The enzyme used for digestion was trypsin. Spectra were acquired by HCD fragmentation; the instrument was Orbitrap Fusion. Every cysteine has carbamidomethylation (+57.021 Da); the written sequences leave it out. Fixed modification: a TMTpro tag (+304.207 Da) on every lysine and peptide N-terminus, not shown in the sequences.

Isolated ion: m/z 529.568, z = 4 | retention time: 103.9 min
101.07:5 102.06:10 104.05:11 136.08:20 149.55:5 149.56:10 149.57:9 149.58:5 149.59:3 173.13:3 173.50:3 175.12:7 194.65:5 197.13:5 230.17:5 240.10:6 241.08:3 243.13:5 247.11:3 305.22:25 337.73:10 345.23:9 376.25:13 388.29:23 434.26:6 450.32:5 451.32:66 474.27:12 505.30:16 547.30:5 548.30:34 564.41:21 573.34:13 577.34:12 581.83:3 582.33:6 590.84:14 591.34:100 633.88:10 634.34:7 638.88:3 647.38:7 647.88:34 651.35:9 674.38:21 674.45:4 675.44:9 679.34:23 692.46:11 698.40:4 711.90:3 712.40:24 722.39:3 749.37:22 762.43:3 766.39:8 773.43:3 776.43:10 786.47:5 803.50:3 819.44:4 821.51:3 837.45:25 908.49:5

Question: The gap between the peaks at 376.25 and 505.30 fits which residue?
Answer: The spacing comes out at 129.05. That corresponds to glutamate (E), residue mass 129.04.

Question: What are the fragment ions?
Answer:
m/z 451.32: y1
m/z 564.41: y2
m/z 692.46: y3
m/z 821.51: y4
m/z 376.25: b1
m/z 505.30: b2
m/z 634.34: b3
m/z 749.37: b4
m/z 591.34: b5 2+
m/z 647.88: b6 2+
m/z 712.40: b7 2+
m/z 776.43: b8 2+
m/z 674.45: y3-H2O
m/z 675.44: y3-NH3
m/z 803.50: y4-H2O
m/z 582.33: b5-H2O 2+
m/z 638.88: b6-H2O 2+
m/z 243.13: int(LE)
m/z 101.07: imm. Q
m/z 102.06: imm. E
m/z 305.22: intact tag

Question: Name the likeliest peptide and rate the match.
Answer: AEEDKLEQIK (confidence 0.99)

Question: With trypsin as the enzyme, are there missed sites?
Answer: 1 altogether: after K5.

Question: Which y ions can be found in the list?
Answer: y1, y2, y3 and y4.